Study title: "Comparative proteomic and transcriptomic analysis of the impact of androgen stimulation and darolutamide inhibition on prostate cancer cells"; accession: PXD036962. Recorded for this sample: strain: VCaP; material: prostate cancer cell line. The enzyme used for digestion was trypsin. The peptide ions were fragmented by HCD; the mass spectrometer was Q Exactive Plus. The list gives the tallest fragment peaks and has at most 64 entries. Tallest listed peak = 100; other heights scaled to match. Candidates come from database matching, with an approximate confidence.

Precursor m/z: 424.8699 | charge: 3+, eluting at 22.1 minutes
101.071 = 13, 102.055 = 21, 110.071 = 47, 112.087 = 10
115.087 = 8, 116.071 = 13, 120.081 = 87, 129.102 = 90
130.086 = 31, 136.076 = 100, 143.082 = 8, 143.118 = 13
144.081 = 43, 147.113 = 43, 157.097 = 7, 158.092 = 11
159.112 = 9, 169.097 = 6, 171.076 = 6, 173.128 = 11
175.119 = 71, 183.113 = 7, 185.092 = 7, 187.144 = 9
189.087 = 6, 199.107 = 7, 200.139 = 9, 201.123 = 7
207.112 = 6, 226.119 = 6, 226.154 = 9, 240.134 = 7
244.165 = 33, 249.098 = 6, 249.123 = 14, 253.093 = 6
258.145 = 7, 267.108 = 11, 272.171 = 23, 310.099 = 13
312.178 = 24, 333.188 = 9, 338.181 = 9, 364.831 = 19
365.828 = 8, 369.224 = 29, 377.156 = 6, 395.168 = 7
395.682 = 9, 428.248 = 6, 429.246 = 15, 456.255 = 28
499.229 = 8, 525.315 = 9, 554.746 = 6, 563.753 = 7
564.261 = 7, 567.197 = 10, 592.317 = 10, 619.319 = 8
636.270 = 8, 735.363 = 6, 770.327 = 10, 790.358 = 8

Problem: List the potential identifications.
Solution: EHQTSAYSPPR
Posterior probability: 99%
Lower-ranked matches: none

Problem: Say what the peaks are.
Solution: 136.076 (immonium Y); 175.119 (y(1)); 110.071 (immonium H); 369.224 (y(3)); 456.255 (y(4)); 272.171 (y(2)); 102.055 (a(1)); 101.071 (immonium Q); 158.092 (y(1)-NH3); 267.108 (b(2)); 112.087 (immonium R-NH3); 619.319 (y(5)); 636.270 (b(6)-H2O); 395.168 (b(3)); 249.098 (b(2)-H2O); 377.156 (b(3)-H2O)

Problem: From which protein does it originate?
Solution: Abscission/NoCut checkpoint regulator (ZFYVE19, Q96K21), residues 456 to 466.